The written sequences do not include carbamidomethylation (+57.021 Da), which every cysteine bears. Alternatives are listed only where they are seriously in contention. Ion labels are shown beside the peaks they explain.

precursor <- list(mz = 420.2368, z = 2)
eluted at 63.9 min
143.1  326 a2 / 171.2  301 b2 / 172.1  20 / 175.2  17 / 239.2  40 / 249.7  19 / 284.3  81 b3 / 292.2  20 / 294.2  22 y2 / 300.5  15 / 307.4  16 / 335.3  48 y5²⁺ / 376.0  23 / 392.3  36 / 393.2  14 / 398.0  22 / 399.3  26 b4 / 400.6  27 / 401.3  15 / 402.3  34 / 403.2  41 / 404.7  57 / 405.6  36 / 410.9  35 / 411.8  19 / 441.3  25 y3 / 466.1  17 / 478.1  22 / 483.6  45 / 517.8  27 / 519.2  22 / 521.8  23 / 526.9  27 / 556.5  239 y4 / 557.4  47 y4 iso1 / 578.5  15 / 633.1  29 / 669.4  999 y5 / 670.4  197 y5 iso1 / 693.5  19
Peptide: GILDFFK [99%]
PTMs: none
Formula: C42H62N8O10
Theoretical neutral mass: 838.4589 Da
Share of listed intensity explained: 75%
Bonds covered: 4 of 6
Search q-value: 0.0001
Neutral mass: 838.459 Da
Residues whose order the peaks leave open: G1-I2, F6-K7

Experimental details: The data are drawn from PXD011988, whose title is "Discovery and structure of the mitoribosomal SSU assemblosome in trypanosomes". The material is from Trypanosoma brucei brucei TREU927. Experimental condition: strain: TREU927; material: affinity-purified mitoribosomal small subunit assembly intermediate. Proteins were cut into peptides with trypsin. The mass spectrometer used for acquisition was LTQ Orbitrap Elite. Expect fragment mass errors of up to 0.5 m/z.